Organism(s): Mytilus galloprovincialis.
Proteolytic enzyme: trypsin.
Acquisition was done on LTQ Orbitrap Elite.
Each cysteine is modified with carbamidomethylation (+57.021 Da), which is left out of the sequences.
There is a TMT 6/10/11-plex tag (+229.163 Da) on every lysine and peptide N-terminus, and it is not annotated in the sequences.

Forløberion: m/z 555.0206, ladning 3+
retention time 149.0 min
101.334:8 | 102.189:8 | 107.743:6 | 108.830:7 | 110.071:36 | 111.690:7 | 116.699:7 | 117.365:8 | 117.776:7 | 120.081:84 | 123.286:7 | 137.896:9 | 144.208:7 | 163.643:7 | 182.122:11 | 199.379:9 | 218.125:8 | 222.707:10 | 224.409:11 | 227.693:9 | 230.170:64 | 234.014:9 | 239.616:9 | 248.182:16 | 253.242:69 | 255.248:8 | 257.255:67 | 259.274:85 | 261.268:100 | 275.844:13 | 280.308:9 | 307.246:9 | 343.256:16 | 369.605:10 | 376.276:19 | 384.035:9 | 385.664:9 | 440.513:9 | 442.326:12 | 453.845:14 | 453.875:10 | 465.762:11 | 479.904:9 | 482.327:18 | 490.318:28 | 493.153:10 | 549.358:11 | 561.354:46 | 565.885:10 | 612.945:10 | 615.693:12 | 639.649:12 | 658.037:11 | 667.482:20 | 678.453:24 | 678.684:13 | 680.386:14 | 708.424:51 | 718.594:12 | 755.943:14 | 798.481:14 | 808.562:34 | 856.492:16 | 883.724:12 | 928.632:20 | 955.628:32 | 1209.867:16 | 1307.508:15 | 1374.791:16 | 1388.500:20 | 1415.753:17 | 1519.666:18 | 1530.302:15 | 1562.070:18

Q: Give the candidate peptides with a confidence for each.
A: RIPVLFFANK
ID confidence: 98%

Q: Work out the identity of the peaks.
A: 120.08 -> imm F, 230.17 -> cleaved tag, 376.28 -> y1, 482.33 -> b2-17, 490.32 -> y2, 561.35 -> y3, 678.45 -> b4-17, 708.42 -> y4, 808.56 -> b5, 955.63 -> b6

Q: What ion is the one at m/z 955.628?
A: That peak, m/z 955.628, is b6: the first 6 residues (RIPVLF), charge 1+.

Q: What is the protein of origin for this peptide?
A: ADP-ribosylation factor-like protein 6 (MGAL_10B038969, A0A8B6FX86), residues 122 to 131.